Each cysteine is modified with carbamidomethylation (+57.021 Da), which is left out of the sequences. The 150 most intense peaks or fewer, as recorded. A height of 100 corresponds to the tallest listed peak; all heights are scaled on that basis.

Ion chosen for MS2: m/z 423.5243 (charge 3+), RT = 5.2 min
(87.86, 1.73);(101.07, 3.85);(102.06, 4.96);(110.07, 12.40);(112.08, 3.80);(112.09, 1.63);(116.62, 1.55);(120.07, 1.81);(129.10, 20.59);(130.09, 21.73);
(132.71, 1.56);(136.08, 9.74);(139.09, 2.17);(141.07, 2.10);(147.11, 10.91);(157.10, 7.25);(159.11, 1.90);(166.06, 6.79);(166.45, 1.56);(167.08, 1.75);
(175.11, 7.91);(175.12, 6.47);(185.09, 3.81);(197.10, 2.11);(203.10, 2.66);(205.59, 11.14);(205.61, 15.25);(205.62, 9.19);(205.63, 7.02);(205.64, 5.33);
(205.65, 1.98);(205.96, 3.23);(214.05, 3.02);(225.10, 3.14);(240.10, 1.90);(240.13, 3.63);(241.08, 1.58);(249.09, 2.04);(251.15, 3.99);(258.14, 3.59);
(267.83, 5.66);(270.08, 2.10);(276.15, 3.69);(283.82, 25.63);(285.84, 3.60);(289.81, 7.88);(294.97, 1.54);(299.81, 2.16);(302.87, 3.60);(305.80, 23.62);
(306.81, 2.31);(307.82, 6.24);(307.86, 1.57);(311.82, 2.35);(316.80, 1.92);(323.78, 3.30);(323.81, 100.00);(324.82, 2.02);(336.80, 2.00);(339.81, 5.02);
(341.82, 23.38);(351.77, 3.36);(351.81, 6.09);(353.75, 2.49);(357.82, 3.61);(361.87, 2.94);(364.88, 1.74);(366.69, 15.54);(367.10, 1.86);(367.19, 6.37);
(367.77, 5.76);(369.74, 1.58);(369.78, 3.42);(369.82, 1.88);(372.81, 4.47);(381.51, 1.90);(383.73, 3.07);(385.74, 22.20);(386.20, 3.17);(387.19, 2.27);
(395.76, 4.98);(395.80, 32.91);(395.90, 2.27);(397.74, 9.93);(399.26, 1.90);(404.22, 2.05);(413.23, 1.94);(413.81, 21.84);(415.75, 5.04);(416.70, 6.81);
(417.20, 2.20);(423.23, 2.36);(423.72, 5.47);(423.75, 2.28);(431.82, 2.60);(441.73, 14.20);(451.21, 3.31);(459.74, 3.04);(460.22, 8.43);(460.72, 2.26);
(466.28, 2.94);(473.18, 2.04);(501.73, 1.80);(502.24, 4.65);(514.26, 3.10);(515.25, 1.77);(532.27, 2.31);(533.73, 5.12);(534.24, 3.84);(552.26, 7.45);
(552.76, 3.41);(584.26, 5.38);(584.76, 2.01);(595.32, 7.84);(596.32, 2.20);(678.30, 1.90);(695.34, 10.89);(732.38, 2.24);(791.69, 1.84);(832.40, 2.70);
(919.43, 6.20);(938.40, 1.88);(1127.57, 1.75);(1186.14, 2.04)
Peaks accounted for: {"147.11": "y1 +K", "276.15": "y2 +E", "404.22": "y3 +Q", "532.27": "y4 +Q", "695.34": "y5 +Y", "832.40": "y6 +H", "416.70": "y6^2", "919.43": "y7 +S", "460.22": "y7^2", "533.73": "y8^2 +M[Oxidation]", "584.26": "y9^2 +T", "203.10": "b2 +TT", "129.10": "y1-H2O", "130.09": "y1-NH3", "258.14": "y2-H2O", "386.20": "y3-H2O", "387.19": "y3-NH3", "514.26": "y4-H2O", "515.25": "y4-NH3", "451.21": "y7-H2O^2", "501.73": "y8-CH4SO^2", "552.26": "y9-CH4SO^2", "185.09": "b2-H2O", "175.11": "a2", "101.07": "imm. Q", "102.06": "imm. E", "110.07": "imm. H", "136.08": "imm. Y", "417.20": "y6^2 isotope", "460.72": "y7^2 isotope", "534.24": "y8^2 isotope", "552.76": "y9-CH4SO^2 isotope", "584.76": "y9^2 isotope"}
Best hit: TTM[Oxidation]SHYQQEK
Confidence in the match: firm
Not ruled out: none in contention
Chemical formula: C52H81N15O20S
Calculated monoisotopic mass: 1267.5503 Da
Explained intensity: 25%
Bonds covered: 9 of 9
From protein: Myomesin-1 (Myom1, Q62234)
Location: 24-33
Taxon: Mus musculus
Observed mass: 1267.551 Da

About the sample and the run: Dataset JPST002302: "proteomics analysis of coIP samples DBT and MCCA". Species: Mus musculus. The sample: treatment: IgG control pull-down. The peptides result from digestion with trypsin. Instrument and fragmentation method: Q Exactive, HCD.